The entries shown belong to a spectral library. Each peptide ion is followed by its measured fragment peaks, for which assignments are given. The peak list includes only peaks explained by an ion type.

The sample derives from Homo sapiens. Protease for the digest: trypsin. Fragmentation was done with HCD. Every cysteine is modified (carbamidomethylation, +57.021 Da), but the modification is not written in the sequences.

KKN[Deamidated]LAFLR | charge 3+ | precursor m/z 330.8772
(120.0819,197) imm(F)
(129.1034,71) b2^2
(175.1205,156) y1
(178.1038,104) b3-17^2
(186.6173,108) b3^2
(191.1198,109) internal AF-28
(218.1410,191) y3^2
(219.1143,43) internal AF
(234.6451,29) b4-17^2
(240.1723,44) b2-17
(243.1594,69) b4^2
(253.6599,95) y4^2
(257.1992,54) b2
(270.1655,53) b5-17^2
(271.1766,29) y2-17
(278.6789,81) b5^2
(288.2053,539) y2
(325.2023,184) precursor-17^3
(354.2147,37) b3-18
(355.1993,75) b3-17
(372.2274,96) b3
(435.2751,999) y3
(468.2861,51) b4-17
(485.3119,75) b4
(506.3126,466) y4
(539.3258,37) b5-17
(556.3522,44) b5
(619.3976,137) y5
Confidence: confident

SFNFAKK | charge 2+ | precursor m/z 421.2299
(120.0804,207) imm(F)
(129.1017,206) y1-18
(130.0858,46) y1-17
(147.1121,72) y1
(200.1385,101) internal AK
(207.1118,999) a2
(217.0965,17) b2-18
(234.1224,51) internal FN-28
(235.1065,100) b2
(258.1800,33) y2-17
(262.1173,143) internal FN
(275.2065,221) y2
(333.1541,155) internal NFA
(346.2426,171) y3
(349.1493,16) b3
(493.3109,124) y4
(590.3272,105) y5-17
(607.3535,277) y5
Confidence: confident

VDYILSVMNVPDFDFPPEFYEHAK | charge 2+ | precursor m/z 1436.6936
(136.0764,190) imm(Y)
(249.1603,54) internal YI-28
(277.1559,60) internal YI
(279.0988,44) internal DY
(345.1606,49) internal VMN
(355.2091,70) y3
(378.1678,344) b3
(392.1830,155) internal DYI
(463.2573,126) a4
(475.1848,56) internal PDFD
(484.2534,45) y4
(491.2527,259) b4
(505.2679,150) internal DYIL
(604.3361,138) b5
(647.3152,90) y5
(673.3594,223) b6-18
(691.3755,112) b6
(763.3282,68) internal PPEFYE
(772.4271,258) b7-18
(794.3860,131) y6
(903.4682,79) b8-18
(921.4797,91) b8
(923.4364,42) y7
(1018.5061,61) b9-17
(1020.4858,107) y8
(1035.5195,118) b9
(1099.5256,56) y9-18
(1116.5815,42) b10-18
(1117.5381,712) y9
(1134.5919,362) b10
(1264.6061,365) y10
(1379.6349,67) y11
(1526.6989,134) y12
(1527.6945,146) y12 isotope
(1738.7825,999) y14
(1837.8693,87) y15
(1951.9044,86) y16
(2082.9453,121) y17
Confidence: fairly confident

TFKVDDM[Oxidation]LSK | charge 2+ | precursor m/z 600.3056
(120.0818,118) imm(F)
(129.1032,999) y1-18
(130.0870,61) y1-17
(147.1136,97) y1
(216.1357,61) y2-18
(221.1298,896) a2
(233.1335,20) internal M[Oxidation]L-28
(234.1462,216) y2
(249.1249,115) b2
(261.1283,19) internal M[Oxidation]L
(276.1725,85) internal FK
(330.1309,20) internal VDD
(347.2322,73) y3
(359.2088,19) b3-18
(377.2200,21) b3
(378.0972,73) internal DDM[Oxidation]
(430.2691,182) y4-64
(458.2253,56) internal KVDD
(458.2803,41) b4-18
(467.7341,51) y8-17^2
(494.2682,139) y4
(517.7829,50) y9-64^2
(541.2665,37) y9-17^2
(545.2969,138) y5-64
(549.7834,60) y9^2
(568.3066,121) precursor-64^2
(609.2943,120) y5
(660.3237,280) y6-64
(706.3357,78) b6
(724.3232,310) y6
(759.3919,569) y7-64
(805.3803,68) y7-18
(823.3911,518) y7
(887.4883,322) y8-64
(951.4825,217) y8
Confidence: confident